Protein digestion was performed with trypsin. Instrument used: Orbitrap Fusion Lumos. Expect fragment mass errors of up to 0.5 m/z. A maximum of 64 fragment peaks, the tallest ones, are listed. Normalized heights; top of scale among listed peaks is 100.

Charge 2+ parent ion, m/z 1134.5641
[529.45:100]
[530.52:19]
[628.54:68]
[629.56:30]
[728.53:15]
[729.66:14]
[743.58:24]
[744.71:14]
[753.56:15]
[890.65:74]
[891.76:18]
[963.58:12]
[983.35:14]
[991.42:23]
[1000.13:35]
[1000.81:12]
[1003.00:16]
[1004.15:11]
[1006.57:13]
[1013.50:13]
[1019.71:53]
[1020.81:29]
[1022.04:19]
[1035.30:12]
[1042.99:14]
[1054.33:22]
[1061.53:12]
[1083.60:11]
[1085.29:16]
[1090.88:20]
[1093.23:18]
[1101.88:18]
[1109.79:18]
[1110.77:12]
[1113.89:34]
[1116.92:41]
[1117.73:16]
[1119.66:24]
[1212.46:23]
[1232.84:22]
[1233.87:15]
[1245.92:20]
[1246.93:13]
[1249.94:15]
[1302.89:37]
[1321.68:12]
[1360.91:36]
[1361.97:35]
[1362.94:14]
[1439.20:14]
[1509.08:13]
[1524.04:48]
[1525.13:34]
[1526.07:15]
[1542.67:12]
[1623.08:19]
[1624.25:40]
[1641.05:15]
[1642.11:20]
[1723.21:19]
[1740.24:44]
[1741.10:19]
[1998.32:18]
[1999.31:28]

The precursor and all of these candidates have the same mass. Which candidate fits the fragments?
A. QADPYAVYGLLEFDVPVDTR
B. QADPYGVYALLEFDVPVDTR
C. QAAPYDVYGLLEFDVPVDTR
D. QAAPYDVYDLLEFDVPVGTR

Choice D, QAAPYDVYDLLEFDVPVGTR. Matching b and y ions: 4 for A, 1 for B, 5 for C and 15 for D.

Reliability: 0.99
Peak annotations:
529.45 y5
628.54 y6
743.58 y7
890.65 y8
1019.71 y9
1245.92 y11
1360.91 y12
1524.04 y13
1623.08 y14
1035.30 y18²⁺
1641.05 b14
728.53 b7-NH3
1006.57 b9-NH3
1119.66 b10-NH3
1232.84 b11-NH3
530.52 y5+i
629.56 y6+i
744.71 y7+i
891.76 y8+i
1020.81 y9+i
1233.87 b11-NH3+i
1246.93 y11+i
1361.97 y12+i
1525.13 y13+i